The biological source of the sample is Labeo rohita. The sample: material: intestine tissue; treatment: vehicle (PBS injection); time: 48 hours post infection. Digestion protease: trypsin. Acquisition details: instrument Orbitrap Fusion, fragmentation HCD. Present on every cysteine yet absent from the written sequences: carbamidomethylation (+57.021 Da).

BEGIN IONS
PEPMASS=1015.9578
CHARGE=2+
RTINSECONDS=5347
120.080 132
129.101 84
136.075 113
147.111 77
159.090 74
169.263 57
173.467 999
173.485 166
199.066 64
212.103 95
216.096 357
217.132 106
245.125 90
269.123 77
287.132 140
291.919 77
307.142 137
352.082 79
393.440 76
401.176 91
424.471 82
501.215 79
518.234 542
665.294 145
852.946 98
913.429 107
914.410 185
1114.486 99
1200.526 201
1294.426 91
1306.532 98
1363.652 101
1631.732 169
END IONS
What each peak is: y1 = 147.11, y2 = 307.14, y4 = 518.23, y5 = 665.29, y7 = 913.43, y10 = 1200.53, b2 = 216.10, b3 = 287.13, b4 = 401.18, y1-H2O = 129.10, y4-NH3 = 501.22, b2-NH3 = 199.07, b3-H2O = 269.12, int NP = 212.10, int PF-CO = 217.13, int PF = 245.13, F immonium = 120.08, W immonium = 159.09
Rank 1: NTANPFWSAEFTFPNCK
Reliability: very strong, 99%
Molecular formula: C93H127N23O27S | Calculated monoisotopic mass: 2029.8992 Da | Error: +0.9 ppm | Backbone bonds with an ion: 9 of 16 | Precursor neutral mass: 2029.901 Da